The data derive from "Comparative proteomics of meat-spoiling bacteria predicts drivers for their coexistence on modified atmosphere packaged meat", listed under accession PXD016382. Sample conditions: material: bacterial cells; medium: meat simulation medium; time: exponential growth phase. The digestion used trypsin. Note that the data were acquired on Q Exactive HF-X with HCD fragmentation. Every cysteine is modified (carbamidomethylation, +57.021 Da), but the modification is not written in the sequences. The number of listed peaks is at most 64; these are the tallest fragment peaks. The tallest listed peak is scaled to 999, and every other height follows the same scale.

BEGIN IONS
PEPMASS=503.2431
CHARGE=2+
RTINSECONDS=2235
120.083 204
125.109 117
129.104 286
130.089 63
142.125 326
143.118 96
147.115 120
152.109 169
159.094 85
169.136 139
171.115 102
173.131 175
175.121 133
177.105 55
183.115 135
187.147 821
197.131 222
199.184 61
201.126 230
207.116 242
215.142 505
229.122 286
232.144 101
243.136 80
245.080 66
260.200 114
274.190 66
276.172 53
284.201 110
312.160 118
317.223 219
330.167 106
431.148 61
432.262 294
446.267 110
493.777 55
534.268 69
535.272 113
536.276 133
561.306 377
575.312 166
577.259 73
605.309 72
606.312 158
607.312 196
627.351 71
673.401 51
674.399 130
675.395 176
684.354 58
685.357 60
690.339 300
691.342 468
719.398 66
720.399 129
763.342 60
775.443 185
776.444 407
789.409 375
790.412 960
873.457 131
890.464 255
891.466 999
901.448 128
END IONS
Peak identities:
- y1, 175.121
- y2, 232.144
- y5, 577.259
- y6, 763.342
- b2, 243.136
- a2, 215.142
- imm W, 159.094
Likeliest peptide: ELWEESGR
Conf.: probable, 90%
Next best: none
Formula: C43H64N12O16
Theoretical neutral mass: 1004.4563 Da
Error: +15.2 ppm
Explained intensity: 8%
Bond coverage: 4 of 7
Order taken from the database: E1-L2, E4-S6